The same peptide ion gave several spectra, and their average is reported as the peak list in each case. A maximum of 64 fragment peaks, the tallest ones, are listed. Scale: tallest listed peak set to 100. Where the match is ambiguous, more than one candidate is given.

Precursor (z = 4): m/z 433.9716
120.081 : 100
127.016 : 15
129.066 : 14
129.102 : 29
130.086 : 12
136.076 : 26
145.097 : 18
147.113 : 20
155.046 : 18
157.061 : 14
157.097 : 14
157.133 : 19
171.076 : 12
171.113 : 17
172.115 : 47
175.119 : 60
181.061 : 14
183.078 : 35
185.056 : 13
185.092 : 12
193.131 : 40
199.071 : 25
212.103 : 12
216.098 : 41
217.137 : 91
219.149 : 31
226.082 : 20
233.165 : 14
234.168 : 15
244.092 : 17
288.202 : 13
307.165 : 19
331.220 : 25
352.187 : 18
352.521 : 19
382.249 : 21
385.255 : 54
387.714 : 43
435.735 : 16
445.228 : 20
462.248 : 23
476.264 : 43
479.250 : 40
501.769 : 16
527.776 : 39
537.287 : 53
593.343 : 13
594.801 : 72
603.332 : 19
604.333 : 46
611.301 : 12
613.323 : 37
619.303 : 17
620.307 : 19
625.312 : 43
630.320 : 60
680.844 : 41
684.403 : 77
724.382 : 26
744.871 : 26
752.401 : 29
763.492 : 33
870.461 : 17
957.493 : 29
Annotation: y1 (175.119), y2 (331.220), y6 2+ (387.714), y7 2+ (445.228), y8 2+ (501.769), y9 2+ (537.287), y10 2+ (594.801), y11 2+ (630.320), y12 2+ (680.844), y14 2+ (744.871), a2 (217.137)
Candidate sequences:
- MIGATADAIDKAEDRR	very high, 99%
Mods: none
Chemical formula: C70H121N23O26S
Monoisotopic mass: 1731.8574 Da
Species: Escherichia coli
Residues whose order the peaks leave open: M1-I2, G3-A4, K11-D14

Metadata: The biological source of the sample is Escherichia coli. Fragmentation by HCD.